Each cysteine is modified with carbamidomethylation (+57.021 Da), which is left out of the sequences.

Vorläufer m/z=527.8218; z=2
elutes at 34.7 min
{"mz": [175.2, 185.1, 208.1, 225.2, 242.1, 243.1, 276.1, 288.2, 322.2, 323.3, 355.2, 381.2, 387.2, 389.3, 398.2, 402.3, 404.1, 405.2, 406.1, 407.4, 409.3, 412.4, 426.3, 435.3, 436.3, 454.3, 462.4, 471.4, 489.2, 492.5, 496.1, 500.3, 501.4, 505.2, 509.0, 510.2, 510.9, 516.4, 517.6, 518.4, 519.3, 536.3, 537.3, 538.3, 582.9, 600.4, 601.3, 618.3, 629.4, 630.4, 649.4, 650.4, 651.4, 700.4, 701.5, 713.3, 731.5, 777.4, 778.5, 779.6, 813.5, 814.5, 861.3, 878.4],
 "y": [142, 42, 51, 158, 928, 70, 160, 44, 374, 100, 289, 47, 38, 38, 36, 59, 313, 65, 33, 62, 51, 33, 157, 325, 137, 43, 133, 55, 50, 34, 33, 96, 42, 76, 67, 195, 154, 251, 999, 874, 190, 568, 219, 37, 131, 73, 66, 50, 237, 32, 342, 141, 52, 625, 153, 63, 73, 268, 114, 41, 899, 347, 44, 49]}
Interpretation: LQIALNNLR
Est. probability: 99%
Modifications: none; Precursor mass error: -0.4 ppm; Bond coverage: 8 of 8; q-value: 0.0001; Protein's organism: Trypanosoma brucei; Neutral mass: 1053.629 Da
Peak annotations:
  175.2 y1
  225.2 b2-NH3
  242.1 b2
  288.2 y2
  355.2 b3
  402.3 y3
  407.4 y7++
  409.3 b4-NH3
  426.3 b4
  471.4 y8++
  516.4 y4
  629.4 y5
  630.4 y5 isotope
  700.4 y6
  701.5 y6 isotope
  813.5 y7
  814.5 y7 isotope

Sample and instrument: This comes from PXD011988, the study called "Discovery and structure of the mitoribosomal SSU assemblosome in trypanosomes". In terms of species, the sample is from Trypanosoma brucei brucei TREU927. Recorded for this sample: strain: TREU927; material: affinity-purified mitoribosomal small subunit assembly intermediate. The proteins had been digested by trypsin. Recorded on LTQ Orbitrap Elite. Low-resolution MS/MS; allow 0.5 m/z on fragment masses.